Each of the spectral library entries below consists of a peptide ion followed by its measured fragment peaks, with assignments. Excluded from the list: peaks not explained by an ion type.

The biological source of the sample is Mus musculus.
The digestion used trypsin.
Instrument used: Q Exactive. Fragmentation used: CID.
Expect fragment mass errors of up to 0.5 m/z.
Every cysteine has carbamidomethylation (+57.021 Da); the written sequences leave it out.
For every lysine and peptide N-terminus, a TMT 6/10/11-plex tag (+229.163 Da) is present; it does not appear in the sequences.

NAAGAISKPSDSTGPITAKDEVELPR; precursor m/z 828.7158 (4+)
- ion at 385.25, 15 y(3)
- ion at 613.36, 16 y(5)
- ion at 614.42, 20 b(5)
- ion at 727.60, 20 b(6)
- ion at 736.13, 80 b(11)(2+)
- ion at 742.48, 30 y(6)
- ion at 857.74, 80 y(7) or b(20)(3+)
- ion at 921.84, 79 y(15)(2+)
- ion at 933.93, 17 b(22)(3+)
- ion at 963.77, 11 b(16)(2+)
- ion at 966.96, 18 y(24)(3+)
- ion at 976.89, 100 b(23)(3+)
- ion at 1014.41, 20 b(17)(2+) or b(24)(3+)
- ion at 1022.87, 11 y(17)(2+)
- ion at 1040.72, 11 b(18)-18(2+) or b(25)-18(3+)
- ion at 1046.76, 22 b(25)(3+)
- ion at 1071.29, 61 y(18)(2+)
ID confidence: 99%